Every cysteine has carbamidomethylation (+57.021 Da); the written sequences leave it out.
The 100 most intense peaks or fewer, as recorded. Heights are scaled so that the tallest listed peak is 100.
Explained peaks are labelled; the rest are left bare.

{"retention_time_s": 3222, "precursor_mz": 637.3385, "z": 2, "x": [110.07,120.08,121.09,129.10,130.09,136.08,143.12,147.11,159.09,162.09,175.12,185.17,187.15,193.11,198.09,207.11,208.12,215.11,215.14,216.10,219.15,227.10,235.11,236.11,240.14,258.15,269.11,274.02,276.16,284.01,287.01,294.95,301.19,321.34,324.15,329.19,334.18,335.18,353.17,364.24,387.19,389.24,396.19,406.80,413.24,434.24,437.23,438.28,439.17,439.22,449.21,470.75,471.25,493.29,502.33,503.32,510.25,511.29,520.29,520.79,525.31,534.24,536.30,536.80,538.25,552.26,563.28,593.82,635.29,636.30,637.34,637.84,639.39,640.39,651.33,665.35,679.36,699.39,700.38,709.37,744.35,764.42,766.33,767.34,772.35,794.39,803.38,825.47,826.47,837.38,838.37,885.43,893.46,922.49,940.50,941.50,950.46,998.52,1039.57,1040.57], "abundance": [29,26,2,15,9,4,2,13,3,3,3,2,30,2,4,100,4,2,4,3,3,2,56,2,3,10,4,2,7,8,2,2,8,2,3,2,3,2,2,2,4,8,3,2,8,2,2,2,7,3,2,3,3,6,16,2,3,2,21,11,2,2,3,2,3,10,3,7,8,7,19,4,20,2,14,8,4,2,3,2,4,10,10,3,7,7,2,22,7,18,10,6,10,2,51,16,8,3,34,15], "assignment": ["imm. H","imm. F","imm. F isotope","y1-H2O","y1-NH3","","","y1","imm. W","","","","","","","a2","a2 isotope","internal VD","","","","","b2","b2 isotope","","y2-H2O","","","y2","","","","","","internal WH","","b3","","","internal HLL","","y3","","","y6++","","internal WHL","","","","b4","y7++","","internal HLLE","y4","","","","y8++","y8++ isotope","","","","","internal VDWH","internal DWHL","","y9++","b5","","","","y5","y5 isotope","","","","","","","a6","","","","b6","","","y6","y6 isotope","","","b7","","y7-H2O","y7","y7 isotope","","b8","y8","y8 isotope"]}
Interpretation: SFVDWHLLEK
How sure: 0.99
Formula: C61H88N14O16
Calculated monoisotopic mass: 1272.6503 Da
Precursor mass error: +9.6 ppm
Explained intensity: 67%
From protein: Zinc finger and BTB domain-containing protein 39 (ZBTB39, O15060)
Taxon: Homo sapiens
Precursor neutral mass: 1272.662 Da
Residues the ladder does not order: none

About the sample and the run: The material is from Homo sapiens. Fragmentation was carried out by HCD.